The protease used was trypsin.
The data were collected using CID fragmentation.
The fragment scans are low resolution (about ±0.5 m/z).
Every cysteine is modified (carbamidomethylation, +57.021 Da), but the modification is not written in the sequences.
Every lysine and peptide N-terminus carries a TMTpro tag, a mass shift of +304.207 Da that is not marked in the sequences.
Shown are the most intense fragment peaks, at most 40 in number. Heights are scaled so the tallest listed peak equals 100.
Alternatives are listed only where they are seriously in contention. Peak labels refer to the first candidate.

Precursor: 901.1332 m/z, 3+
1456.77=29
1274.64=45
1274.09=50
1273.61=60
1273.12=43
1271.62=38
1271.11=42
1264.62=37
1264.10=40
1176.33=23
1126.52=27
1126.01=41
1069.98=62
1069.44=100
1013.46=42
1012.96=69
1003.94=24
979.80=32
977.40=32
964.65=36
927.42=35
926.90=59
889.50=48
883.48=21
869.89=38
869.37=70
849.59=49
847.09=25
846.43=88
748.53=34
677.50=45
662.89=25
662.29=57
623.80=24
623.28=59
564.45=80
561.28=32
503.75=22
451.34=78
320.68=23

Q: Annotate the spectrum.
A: y1 (451.34), y2 (564.45), y3 (677.50), y4 (748.53), y5 (849.59), y6 (964.65), b7++ (503.75), b8++ (561.28), b10++ (662.29), b13++ (869.37), b14++ (926.90), b15++ (977.40), b16++ (1012.96), b17++ (1069.44), b18++ (1126.01), b16-H2O++ (1003.94)

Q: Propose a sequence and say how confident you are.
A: RGTGQSDDSDIWDDTALIK
How sure: 99%

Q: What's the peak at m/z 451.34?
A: The ion at m/z 451.34 is y1, corresponding to the last residue (K), charge 1+.

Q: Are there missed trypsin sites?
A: Total missed: 1 (after R1).